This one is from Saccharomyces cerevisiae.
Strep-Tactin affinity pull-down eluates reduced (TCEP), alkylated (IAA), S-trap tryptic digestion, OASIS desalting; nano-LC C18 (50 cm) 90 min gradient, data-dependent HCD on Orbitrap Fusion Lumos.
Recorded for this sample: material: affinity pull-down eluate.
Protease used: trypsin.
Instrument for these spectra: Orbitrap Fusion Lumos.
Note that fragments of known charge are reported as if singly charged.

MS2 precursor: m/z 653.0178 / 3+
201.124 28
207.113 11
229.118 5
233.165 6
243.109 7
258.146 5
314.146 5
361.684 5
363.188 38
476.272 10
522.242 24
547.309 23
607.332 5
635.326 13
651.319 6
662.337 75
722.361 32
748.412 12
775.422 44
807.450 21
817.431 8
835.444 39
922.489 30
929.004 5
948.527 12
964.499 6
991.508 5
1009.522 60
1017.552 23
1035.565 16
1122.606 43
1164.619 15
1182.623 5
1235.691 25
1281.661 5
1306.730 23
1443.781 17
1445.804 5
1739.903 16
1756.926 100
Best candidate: TVNQAHAILSFIDAISEK
Estimated probability: 99%
Monoisotopic mass: 1956.0316 Da
Mass error: -0.0 ppm
Share of listed intensity explained: 89%
Bonds covered: 12 of 17
Protein match: RNA cytidine acetyltransferase (KRE33, P53914)
Taxon: Saccharomyces cerevisiae
Neutral mass: 1956.032 Da
Order taken from the database: T1-V2, N3-A5, S16-K18
Ion assignments:
201.124  b2
229.118  int(ID)
243.109  int(NQ)
258.146  y2-18
314.146  int(NQA)
361.684  b7(2+)
363.188  y3
476.272  y4
547.309  y5
651.319  b6
662.337  y6
722.361  b7
775.422  y7
807.450  a8
817.431  b8-18
835.444  b8
922.489  y8
948.527  b9
991.508  y9-18
1009.522  y9
1017.552  b10-18
1035.565  b10
1122.606  y10
1164.619  b11-18
1182.623  b11
1235.691  y11
1306.730  y12
1443.781  y13
1739.903  y16-17
1756.926  y16